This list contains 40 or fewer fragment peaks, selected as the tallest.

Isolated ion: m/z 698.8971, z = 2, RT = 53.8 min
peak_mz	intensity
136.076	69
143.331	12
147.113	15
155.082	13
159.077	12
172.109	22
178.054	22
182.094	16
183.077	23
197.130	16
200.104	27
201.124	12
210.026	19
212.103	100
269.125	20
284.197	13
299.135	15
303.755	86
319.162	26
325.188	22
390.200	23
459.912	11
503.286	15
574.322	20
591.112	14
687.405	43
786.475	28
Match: QASPNIVIALAGN(+0.98)K (confidence 98%)
Mods: deamidation on N13
Formula: C61H105N17O20
Error: +5.3 ppm
Explained intensity: 46%
Bonds covered: 8 of 13
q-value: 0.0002
Protein: small monomeric GTPase (RAB5C, F6QLC6)
Residues: 154-167
Measured neutral mass: 1395.780 Da
Annotated peaks: 147.113 [y1]; 172.109 [a2]; 182.094 [b2-H2O]; 183.077 [b2-NH3]; 200.104 [b2]; 269.125 [b3-H2O]; 284.197 [int. VIA]; 299.135 [int. SPN]; 319.162 [y3]; 325.188 [int. PNI]; 390.200 [y4]; 503.286 [y5]; 574.322 [y6]; 687.405 [y7]; 786.475 [y8]

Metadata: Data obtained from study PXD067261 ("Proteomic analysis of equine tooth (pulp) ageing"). The sample is from Equus caballus. The sample: material: dental pulp of cheek tooth; extract: guanidine hydrochloride extract. The digesting enzyme was trypsin. Acquisition was done on Q Exactive HF.